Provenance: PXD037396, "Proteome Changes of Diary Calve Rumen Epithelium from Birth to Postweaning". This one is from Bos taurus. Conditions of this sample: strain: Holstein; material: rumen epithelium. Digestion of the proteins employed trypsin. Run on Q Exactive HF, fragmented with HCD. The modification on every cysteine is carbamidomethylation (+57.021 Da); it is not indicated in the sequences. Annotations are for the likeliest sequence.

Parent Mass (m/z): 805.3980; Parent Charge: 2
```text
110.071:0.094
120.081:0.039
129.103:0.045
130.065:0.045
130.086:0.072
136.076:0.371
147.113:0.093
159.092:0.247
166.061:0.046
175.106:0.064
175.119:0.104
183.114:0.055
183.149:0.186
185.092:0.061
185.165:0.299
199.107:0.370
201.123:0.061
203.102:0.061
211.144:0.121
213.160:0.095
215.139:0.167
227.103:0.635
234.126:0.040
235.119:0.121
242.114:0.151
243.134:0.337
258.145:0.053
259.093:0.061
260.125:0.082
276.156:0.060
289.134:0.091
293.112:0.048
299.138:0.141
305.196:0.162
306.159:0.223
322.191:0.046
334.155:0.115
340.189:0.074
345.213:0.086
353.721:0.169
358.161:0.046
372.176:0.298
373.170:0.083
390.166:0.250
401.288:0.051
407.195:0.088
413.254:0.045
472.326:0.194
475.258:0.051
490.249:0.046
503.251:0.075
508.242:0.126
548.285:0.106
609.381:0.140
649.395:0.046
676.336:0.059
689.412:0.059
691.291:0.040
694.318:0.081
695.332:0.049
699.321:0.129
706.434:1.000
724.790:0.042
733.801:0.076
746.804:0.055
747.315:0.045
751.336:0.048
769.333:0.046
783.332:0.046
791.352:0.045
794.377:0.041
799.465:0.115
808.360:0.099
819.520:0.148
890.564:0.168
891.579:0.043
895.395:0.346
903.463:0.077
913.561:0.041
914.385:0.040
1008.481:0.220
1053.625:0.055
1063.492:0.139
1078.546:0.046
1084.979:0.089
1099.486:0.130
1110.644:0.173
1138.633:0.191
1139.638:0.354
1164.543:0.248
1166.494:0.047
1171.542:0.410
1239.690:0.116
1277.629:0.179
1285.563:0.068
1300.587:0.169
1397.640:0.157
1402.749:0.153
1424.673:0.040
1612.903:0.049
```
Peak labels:
ion	m/z
y1-H2O	129.103
y1-NH3	130.086
immonium Y	136.076
y1	147.113
immonium W	159.092
a2	185.165
b2	213.160
y2-H2O	258.145
y2	276.156
y3-NH3	390.166
y3	407.195
internal LPEY	503.251
y4	508.242
y5	694.318
y11 2+	699.321
y6	808.360
y7	895.395
y8	1008.481
y9	1171.542
y10	1300.587
y11	1397.640
Match: VLPEYLSNWTMEK
Chance of being right: 99%
Lower-ranked matches: -
Calculated mass: 1608.7858 Da | Error: -2.7 ppm | Taxon: Bos taurus | Order not fixed by the main ion series: V1-L2